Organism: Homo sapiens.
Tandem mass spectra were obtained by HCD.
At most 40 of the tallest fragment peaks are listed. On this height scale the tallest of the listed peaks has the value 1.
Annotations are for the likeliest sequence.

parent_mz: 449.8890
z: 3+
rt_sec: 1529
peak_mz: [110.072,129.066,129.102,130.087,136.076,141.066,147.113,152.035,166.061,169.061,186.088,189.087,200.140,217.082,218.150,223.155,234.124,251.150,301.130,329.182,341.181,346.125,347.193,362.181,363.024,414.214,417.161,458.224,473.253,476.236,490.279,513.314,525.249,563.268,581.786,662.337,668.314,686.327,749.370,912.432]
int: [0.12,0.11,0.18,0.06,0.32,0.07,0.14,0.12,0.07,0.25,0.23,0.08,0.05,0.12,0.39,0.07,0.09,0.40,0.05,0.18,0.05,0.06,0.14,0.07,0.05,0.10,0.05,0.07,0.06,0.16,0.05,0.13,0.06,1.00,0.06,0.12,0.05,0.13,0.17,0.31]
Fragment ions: 147.113 [y1+]; 218.150 [y2+]; 347.193 [y3+]; 476.236 [y4+]; 563.268 [y5+]; 662.337 [y6+]; 749.370 [y7+]; 912.432 [y8+]; 525.249 [y9++]; 581.786 [y10++]; 186.088 [b2+]; 686.327 [b6+]; 129.102 [y1-H2O+]; 130.087 [y1-NH3+]; 200.140 [y2-H2O+]; 329.182 [y3-H2O+]; 458.224 [y4-H2O+]; 169.061 [b2-NH3+]; 668.314 [b6-H2O+]; 189.087 [internal SE-CO]; 217.082 [internal SE]; 223.155 [internal LH-CO]; 251.150 [internal LH]; 301.130 [internal HY]; 346.125 [internal SEE]; 414.214 [internal LHY]; 417.161 [internal SEEA]; 110.072 [immonium H]; 136.076 [immonium Y]
Candidate sequences:
* GQLHYSVSEEAK | 99%
Modified residues: none
Molecular formula: C58H90N16O21
Monoisotopic mass: 1346.6466 Da
Precursor error: -1.1 ppm
Backbone bonds with an ion: 10 of 11
Residues whose order the peaks leave open: G1-Q2